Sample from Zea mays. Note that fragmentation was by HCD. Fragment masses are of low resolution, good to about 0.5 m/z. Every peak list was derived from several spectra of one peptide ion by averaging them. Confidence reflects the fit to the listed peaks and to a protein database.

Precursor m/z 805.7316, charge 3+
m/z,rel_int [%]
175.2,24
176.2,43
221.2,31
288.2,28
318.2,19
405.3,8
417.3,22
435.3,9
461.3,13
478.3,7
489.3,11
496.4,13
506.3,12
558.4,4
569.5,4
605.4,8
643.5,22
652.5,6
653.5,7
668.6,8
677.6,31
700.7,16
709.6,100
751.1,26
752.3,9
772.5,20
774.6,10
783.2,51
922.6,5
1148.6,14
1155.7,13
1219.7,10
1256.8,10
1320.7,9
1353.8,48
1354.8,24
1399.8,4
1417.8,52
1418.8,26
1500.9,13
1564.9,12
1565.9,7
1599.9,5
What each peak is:
mz,ion
175.2,y1 +R
496.4,y4 +ALH
643.5,y5 +F
772.5,y6 +E
1148.6,y9 +M[Oxidation]QT
1219.7,y10 +A
1320.7,y11 +T
1417.8,y12 +P
709.6,y12++
1564.9,y13 +F
783.2,y13++
435.3,b4
506.3,b5 +A
653.5,b6 +F
1399.8,y12-H2O
700.7,y12-H2O++
288.2,b3-H2O
417.3,b4-H2O
489.3,b5-NH3
221.2,a2
751.1,y20-H2O+++ or y20-NH3+++
1418.8,y12 isotope
1565.9,y13 isotope
Proposed peptide: FTGEAFVVFPTAM[Oxidation]QTEFALHR (confidence 99%)
Mods: oxidation on M13
Calculated mass: 2414.1729 Da
Cleavages seen: 12 of 20
Residues the ladder does not order: F1-E4, M13-T15, A18-H20